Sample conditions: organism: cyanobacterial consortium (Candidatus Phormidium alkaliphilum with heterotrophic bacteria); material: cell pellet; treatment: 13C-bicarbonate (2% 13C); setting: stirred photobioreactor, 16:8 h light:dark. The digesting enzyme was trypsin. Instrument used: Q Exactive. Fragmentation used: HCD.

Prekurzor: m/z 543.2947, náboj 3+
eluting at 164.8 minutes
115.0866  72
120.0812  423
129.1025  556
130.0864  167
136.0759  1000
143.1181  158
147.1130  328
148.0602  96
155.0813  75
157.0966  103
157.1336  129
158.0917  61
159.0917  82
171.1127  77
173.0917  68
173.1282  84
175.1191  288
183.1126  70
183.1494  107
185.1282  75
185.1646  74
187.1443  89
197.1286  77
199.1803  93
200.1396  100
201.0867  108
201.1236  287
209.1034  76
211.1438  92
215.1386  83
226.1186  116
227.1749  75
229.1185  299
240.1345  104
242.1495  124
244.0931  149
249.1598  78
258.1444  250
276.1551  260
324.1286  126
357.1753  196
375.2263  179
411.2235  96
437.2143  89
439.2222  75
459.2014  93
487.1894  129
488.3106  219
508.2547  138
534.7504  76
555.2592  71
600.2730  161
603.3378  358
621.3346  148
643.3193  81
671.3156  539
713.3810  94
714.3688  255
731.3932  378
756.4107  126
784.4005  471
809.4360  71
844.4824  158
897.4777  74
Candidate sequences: {"YDAHLALLQDLVEK": "99%"}
Elemental formula: C74H118N18O23 | Precursor error: +0.3 ppm | Share of listed intensity explained: 68% | Bonds covered: 10 of 13 | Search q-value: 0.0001 | Neutral mass: 1626.862 Da | Order not shown by the fragments: Y1-H4
Annotated peaks:
115.0866  72 = ?
120.0812  423 = ?
129.1025  556 = y1-18
130.0864  167 = y1-17
136.0759  1000 = imm. Y
143.1181  158 = ?
147.1130  328 = y1
148.0602  96 = ?
155.0813  75 = ?
157.0966  103 = ?
157.1336  129 = int(LA-28)
158.0917  61 = ?
159.0917  82 = ?
171.1127  77 = ?
173.0917  68 = ?
173.1282  84 = ?
175.1191  288 = ?
183.1126  70 = ?
183.1494  107 = ?
185.1282  75 = int(LA)
185.1646  74 = ?
187.1443  89 = ?
197.1286  77 = ?
199.1803  93 = int(LL-28)
200.1396  100 = ?
201.0867  108 = ?
201.1236  287 = int(DL-28)
209.1034  76 = int(AH)
211.1438  92 = ?
215.1386  83 = ?
226.1186  116 = ?
227.1749  75 = int(LL)
229.1185  299 = int(DL)
240.1345  104 = ?
242.1495  124 = int(LQ)
244.0931  149 = int(QD)
249.1598  78 = ?
258.1444  250 = y2-18
276.1551  260 = y2
324.1286  126 = int(DAH)
357.1753  196 = int(LQD)
375.2263  179 = y3
411.2235  96 = ?
437.2143  89 = int(DAHL)
439.2222  75 = ?
459.2014  93 = a4
487.1894  129 = b4
488.3106  219 = y4
508.2547  138 = ?
534.7504  76 = ?
555.2592  71 = ?
600.2730  161 = b5
603.3378  358 = y5
621.3346  148 = ?
643.3193  81 = a6
671.3156  539 = b6
713.3810  94 = y6-18
714.3688  255 = y6-17
731.3932  378 = y6
756.4107  126 = ?
784.4005  471 = b7
809.4360  71 = ?
844.4824  158 = y7
897.4777  74 = b8